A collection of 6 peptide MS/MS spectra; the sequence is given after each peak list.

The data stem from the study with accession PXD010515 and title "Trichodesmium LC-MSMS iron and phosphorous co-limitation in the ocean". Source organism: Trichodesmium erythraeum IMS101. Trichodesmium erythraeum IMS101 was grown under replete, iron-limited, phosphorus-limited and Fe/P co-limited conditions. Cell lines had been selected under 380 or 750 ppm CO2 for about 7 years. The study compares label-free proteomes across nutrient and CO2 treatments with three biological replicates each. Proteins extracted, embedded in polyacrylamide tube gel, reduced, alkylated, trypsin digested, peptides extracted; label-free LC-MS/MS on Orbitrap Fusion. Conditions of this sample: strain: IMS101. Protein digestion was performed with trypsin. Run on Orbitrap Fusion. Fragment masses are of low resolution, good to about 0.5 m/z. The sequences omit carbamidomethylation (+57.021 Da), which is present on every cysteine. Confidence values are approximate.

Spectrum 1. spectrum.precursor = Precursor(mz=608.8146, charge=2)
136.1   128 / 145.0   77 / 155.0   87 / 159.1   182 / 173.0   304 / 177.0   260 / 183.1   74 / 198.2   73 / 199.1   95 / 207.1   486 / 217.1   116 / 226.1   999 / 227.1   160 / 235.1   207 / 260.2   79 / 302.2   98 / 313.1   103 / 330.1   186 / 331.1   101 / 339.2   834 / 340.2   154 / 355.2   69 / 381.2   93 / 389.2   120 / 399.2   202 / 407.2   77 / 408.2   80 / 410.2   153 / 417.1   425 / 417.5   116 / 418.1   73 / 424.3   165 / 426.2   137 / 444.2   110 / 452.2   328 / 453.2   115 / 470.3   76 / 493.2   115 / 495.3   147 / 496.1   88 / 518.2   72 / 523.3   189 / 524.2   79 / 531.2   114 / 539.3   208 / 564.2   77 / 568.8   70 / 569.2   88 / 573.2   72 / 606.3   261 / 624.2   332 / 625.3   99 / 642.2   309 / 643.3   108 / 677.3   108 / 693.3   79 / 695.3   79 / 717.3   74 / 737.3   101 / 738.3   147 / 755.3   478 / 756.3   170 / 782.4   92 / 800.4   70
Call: [-17.0265]-QAFSPQLLATAS
Confidence: 99%
Monoisotopic mass: 1215.6136 Da; Intensity explained: 34%; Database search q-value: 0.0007; Organism: Trichodesmium erythraeum
Peak annotations: 155.0 [a2] | 159.1 [y2-18] | 177.0 [y2] | 183.1 [b2] | 260.2 [y3-18] | 302.2 [a3] | 313.1 [b3-17] | 330.1 [b3] | 389.2 [a4] | 399.2 [b4-18] | 417.1 [b4] | 444.2 [y5-18] | 624.2 [b6-18] | 642.2 [b6] | 643.3 [b6 M+1] | 737.3 [b7-18] | 738.3 [b7-17] | 755.3 [b7] | 756.3 [b7 M+1] | 782.4 [y8-18] | 800.4 [y8]

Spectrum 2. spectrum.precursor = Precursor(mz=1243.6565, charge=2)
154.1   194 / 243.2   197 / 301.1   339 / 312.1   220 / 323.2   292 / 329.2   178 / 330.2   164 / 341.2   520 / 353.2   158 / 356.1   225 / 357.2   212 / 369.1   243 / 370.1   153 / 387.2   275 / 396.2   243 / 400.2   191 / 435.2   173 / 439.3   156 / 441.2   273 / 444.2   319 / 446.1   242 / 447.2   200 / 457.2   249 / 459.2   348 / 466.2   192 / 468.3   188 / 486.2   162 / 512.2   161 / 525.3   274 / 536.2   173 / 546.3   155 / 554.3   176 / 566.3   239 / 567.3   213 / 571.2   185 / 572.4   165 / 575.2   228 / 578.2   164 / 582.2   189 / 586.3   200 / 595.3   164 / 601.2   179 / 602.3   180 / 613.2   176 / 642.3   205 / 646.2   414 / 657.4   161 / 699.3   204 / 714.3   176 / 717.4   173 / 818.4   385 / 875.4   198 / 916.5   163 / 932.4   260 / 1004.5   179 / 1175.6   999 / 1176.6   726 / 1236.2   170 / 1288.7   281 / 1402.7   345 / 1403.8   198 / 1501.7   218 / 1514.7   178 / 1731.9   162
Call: IELSGVGVTEVNLPFITATEDGPK
Confidence: 90%
Monoisotopic mass: 2485.2952 Da; Intensity explained: 33%; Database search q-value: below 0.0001; Organism: Trichodesmium erythraeum
Peak annotations: 243.2 [b2] | 301.1 [y3] | 356.1 [b3] | 582.2 [b6-17] | 646.2 [y6] | 699.3 [y7-18] | 717.4 [y7] | 818.4 [y8] | 1175.6 [y11] | 1176.6 [y11 M+1] | 1288.7 [y12] | 1402.7 [y13] | 1403.8 [y13 M+1] | 1501.7 [y14] | 1731.9 [y16]

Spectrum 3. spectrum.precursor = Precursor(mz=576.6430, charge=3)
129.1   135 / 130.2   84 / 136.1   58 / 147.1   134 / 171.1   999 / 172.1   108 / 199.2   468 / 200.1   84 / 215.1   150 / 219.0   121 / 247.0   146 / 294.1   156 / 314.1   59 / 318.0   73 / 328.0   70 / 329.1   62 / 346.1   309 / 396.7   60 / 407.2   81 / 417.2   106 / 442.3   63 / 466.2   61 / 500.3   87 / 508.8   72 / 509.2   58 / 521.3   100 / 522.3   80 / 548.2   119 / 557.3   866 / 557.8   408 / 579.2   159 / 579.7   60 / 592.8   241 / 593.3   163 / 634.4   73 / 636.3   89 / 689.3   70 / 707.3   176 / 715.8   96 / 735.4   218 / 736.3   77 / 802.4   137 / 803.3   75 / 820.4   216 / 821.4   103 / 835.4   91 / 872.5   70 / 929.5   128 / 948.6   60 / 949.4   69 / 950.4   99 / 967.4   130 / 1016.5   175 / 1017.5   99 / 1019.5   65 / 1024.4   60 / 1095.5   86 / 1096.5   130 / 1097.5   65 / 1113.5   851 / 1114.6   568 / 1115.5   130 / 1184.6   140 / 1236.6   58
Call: VVVDMAPSGHTLNLFK
Confidence: 99%
Monoisotopic mass: 1726.9076 Da; Intensity explained: 62%; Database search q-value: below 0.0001; Organism: Trichodesmium erythraeum
Peak annotations: 129.1 [y1-18] | 147.1 [y1] | 171.1 [a2] | 199.2 [b2] | 294.1 [y2] | 407.2 [y3] | 500.3 [y9-17^2 or y9-18^2] | 508.8 [y9^2] | 521.3 [y4] | 548.2 [b11^2 or y10-18^2] | 557.3 [y10^2] | 592.8 [y11^2] | 634.4 [y5] | 707.3 [y13-17^2 or y13-18^2] | 715.8 [y13^2] | 735.4 [y6] | 736.3 [y6 M+1] | 872.5 [y7] | 929.5 [y8] | 1016.5 [y9] | 1017.5 [y9 M+1] | 1095.5 [y10-18] | 1096.5 [y10-17] | 1097.5 [y10-17 M+1] | 1113.5 [y10] | 1114.6 [y10 M+1] | 1184.6 [y11]

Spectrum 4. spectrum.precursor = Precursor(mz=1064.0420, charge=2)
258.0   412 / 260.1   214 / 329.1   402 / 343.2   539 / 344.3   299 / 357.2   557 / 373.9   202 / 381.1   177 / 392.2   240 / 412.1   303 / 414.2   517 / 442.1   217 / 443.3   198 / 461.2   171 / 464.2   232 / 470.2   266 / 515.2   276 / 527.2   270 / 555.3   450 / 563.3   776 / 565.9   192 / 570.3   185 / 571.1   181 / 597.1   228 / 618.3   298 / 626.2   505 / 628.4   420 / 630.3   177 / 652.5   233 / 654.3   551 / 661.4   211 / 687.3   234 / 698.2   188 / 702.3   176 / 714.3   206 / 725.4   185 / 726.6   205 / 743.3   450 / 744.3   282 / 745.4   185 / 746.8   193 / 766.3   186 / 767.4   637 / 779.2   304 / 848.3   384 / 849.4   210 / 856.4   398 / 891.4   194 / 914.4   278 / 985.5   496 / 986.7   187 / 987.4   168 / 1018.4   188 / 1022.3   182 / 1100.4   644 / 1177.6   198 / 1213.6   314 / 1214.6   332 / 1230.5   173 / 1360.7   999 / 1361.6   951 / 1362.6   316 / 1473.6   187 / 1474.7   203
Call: [-17.0265]-QVSPCVIFIDEIDTLAPAR
Confidence: 99%
Monoisotopic mass: 2126.0718 Da; Intensity explained: 46%; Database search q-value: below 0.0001; Organism: Trichodesmium erythraeum
Peak annotations: 343.2 [y3] | 414.2 [y4] | 527.2 [y5] | 555.3 [b5] | 626.2 [a6] | 628.4 [y6] | 654.3 [b6] | 725.4 [y7-18] | 743.3 [y7] | 744.3 [y7 M+1] | 767.4 [b7] | 856.4 [y8] | 914.4 [b8] | 985.5 [y9] | 1100.4 [y10] | 1213.6 [y11] | 1360.7 [y12] | 1361.6 [y12 M+1] | 1473.6 [y13] | 1474.7 [y13 M+1]

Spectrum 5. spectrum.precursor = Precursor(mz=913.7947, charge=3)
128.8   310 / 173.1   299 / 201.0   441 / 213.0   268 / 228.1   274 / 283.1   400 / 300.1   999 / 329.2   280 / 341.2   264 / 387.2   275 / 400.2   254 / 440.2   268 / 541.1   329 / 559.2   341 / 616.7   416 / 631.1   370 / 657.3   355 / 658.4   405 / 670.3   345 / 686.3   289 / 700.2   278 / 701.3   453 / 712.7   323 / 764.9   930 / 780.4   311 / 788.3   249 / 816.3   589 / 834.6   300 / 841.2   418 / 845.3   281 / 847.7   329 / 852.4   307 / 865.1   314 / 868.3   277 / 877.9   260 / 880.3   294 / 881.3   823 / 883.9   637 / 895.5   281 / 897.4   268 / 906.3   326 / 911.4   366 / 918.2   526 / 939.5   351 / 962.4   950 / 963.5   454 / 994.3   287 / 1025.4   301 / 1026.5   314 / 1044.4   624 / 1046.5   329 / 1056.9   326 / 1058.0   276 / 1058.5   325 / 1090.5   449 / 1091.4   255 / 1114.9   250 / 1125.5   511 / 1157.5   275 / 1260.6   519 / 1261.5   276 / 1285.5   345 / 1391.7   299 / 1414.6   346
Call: NGQIVIGATYTETMGLKPGDEFEIR
Confidence: 90%
Monoisotopic mass: 2738.3585 Da; Intensity explained: 24%; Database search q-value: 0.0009; Organism: Trichodesmium erythraeum
Peak annotations: 300.1 [b3] | 400.2 [y3-17] | 865.1 [y7] | 880.3 [b17-18^2] | 962.4 [y8] | 963.5 [y8 M+1] | 994.3 [y17^2] | 1058.5 [y19^2] | 1090.5 [y9] | 1091.4 [y9 M+1] | 1114.9 [y20^2] | 1260.6 [y11] | 1261.5 [y11 M+1] | 1391.7 [y12]

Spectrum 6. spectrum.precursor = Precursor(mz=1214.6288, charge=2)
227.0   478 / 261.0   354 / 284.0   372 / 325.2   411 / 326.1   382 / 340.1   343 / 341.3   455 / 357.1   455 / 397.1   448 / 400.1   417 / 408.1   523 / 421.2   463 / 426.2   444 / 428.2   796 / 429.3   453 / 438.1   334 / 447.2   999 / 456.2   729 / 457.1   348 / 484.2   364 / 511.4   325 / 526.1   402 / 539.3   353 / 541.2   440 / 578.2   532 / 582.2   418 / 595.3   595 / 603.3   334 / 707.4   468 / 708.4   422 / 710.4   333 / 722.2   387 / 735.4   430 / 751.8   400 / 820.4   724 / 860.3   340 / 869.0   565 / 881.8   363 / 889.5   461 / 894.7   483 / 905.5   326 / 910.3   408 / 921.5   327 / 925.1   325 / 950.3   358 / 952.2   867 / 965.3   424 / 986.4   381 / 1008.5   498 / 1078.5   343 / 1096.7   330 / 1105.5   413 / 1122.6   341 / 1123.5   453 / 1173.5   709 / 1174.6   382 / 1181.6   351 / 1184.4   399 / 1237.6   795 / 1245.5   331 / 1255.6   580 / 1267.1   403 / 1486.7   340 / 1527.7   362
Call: KLDVPYFSQLDNSTLLFGAGSR
Confidence: 99%
Monoisotopic mass: 2427.2434 Da; Intensity explained: 22%; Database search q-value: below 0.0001; Organism: Trichodesmium erythraeum
Peak annotations: 340.1 [b3-17] | 357.1 [b3] | 447.2 [y5] | 456.2 [b4] | 707.4 [y7] | 820.4 [y8] | 921.5 [y9] | 950.3 [b8] | 1008.5 [y10] | 1078.5 [b9] | 1122.6 [y11] | 1237.6 [y12]